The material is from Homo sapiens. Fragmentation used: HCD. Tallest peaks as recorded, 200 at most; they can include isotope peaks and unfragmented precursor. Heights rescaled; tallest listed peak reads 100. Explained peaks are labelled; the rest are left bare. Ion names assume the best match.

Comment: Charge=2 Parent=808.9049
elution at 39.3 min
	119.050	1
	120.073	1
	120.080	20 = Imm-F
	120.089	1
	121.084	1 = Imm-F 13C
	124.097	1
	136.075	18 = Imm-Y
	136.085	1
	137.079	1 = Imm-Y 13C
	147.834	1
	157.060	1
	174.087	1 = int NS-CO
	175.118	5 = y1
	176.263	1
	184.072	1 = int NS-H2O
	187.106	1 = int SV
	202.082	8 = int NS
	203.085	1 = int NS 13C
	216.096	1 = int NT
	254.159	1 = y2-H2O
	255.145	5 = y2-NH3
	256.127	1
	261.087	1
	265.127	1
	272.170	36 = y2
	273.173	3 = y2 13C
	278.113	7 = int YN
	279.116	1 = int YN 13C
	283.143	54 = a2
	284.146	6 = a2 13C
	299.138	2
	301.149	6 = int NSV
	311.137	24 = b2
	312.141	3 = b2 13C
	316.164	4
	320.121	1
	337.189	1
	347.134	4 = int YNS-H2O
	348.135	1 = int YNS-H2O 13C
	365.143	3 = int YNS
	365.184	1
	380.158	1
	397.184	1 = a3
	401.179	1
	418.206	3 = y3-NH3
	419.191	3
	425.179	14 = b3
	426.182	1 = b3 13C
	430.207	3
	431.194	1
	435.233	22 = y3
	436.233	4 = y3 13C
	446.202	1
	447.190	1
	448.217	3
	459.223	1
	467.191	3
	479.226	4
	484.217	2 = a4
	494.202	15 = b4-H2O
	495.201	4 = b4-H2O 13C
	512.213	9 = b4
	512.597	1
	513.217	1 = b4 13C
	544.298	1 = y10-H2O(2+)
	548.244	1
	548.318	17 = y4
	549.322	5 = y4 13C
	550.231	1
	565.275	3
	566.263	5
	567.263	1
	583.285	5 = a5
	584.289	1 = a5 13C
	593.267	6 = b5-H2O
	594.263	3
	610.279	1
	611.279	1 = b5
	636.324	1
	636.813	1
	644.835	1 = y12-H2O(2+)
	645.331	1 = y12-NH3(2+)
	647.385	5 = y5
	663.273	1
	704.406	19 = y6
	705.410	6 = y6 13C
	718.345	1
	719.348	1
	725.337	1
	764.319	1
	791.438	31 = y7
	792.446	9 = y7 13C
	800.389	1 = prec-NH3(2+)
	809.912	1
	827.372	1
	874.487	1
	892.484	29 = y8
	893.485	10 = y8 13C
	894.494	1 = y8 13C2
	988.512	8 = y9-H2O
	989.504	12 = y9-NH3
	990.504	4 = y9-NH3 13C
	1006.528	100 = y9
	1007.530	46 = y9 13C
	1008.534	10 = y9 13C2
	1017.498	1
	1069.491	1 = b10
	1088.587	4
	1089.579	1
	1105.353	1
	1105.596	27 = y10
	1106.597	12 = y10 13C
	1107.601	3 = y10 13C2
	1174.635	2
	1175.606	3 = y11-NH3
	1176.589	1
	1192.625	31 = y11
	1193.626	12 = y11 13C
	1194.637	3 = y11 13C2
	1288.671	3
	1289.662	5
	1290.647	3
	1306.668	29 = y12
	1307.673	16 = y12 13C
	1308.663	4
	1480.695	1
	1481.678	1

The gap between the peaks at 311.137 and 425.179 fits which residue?
The gap equals 114.042 and corresponds to asparagine (N), which has a residue mass of 114.043.

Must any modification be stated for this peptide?
Modifications to report: none.

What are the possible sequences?
FYNSVNTSGVLYPR
P(correct): 99%

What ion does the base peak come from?
Assignment for m/z 1006.528: y9, i.e. the last 9 residues (NTSGVLYPR), charge 1+.

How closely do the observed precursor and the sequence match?
The error is -2.6 ppm, given a calculated m/z of 808.9070.